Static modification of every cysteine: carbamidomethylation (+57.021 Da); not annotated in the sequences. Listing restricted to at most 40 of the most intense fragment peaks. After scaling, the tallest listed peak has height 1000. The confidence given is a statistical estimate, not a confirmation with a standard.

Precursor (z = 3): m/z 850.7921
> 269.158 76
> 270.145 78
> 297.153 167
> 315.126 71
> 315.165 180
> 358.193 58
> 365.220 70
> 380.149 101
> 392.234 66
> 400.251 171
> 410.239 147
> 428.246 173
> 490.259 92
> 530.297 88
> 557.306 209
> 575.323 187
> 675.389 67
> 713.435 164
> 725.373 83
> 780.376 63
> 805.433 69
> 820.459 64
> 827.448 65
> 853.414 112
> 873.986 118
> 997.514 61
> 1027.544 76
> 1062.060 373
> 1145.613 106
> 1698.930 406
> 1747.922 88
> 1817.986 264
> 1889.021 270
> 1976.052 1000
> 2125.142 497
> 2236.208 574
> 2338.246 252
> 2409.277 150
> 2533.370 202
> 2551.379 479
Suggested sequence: AAATLFSAAILAHGEVAGADARPIEK
Chance of being right: 90%
PTMs: none | Elemental formula: C113H184N32O35 | Precursor mass error: -2.2 ppm | Explained intensity: 53% | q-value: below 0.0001 | Neutral mass: 2549.354 Da
Explained peaks: 713.435 -> y6, 1027.544 -> y10, 725.373 -> y14(2+), 873.986 -> y17(2+), 1817.986 -> y18, 1889.021 -> y19, 1976.052 -> y20, 1062.060 -> y21(2+), 2236.208 -> y22, 315.165 -> b4, 428.246 -> b5, 575.323 -> b6, 297.153 -> b4-18, 410.239 -> b5-18, 557.306 -> b6-18

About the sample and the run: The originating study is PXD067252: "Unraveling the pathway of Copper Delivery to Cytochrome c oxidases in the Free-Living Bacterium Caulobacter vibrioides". The sample is from Caulobacter vibrioides NA1000. Conditions of this sample: strain: NA1000; material: whole cells. The digest was prepared with trypsin. Run on timsTOF Pro.